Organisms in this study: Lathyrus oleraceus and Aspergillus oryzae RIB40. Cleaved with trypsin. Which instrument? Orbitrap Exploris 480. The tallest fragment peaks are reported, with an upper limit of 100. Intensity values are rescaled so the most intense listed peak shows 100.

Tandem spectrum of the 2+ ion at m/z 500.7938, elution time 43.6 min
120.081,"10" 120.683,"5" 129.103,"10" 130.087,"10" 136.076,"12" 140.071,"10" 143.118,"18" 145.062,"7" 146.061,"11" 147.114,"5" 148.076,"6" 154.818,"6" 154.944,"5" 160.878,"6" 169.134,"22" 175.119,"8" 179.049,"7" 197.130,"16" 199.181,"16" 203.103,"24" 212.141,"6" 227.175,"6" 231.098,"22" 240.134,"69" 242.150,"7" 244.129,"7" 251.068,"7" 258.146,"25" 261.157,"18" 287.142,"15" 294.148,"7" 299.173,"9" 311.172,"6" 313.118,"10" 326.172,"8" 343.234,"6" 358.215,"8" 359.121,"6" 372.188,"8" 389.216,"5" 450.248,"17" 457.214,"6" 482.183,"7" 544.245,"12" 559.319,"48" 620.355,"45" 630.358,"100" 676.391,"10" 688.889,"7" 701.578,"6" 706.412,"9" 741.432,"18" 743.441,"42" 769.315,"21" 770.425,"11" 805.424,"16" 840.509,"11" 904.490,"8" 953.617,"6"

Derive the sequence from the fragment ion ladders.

With a charge of 2+, the precursor at m/z 500.7938 amounts to 999.573 Da as a neutral molecule.

The y ions, taken from the C-terminus, build up from water plus a proton (19.018):
y1 147.114: +128.096 = K
y2 261.157: +114.043 = N
y3 389.216: +128.059 = Q
y5 559.319: +170.103 = maybe A + V, or G + L/I; order not shown
y6 630.358: +71.039 = A
y7 743.441: +113.083 = L/I
Interval from the last y ion to the full peptide (MH+): 257.14 = maybe E + K, or R + T; order not shown

b-ion series, N-terminus onward, starting at 1.007 (a proton):
b2 145.062: +144.055 = maybe G + S; order not shown
b3 258.146: +113.084 = L/I

That gives {144.055}LLA{170.103}QNK; these steps do not settle the rest. Each L may be isoleucine.

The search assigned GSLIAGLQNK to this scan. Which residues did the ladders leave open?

Gap 144.055 -> GS (144.053)
Gap 170.103 -> GL (170.106)
Calculated mass 999.571 Da; observed 999.573 Da.

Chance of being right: 99%
Peaks accounted for:
- 147.114: y1
- 261.157: y2
- 389.216: y3
- 559.319: y5
- 630.358: y6
- 743.441: y7
- 145.062: b2
- 258.146: b3
- 129.103: y1-H2O
- 130.087: y1-NH3
- 244.129: y2-NH3
- 372.188: y3-NH3
- 240.134: b3-H2O
- 242.150: int(IAG)
- 299.173: int(GLQ)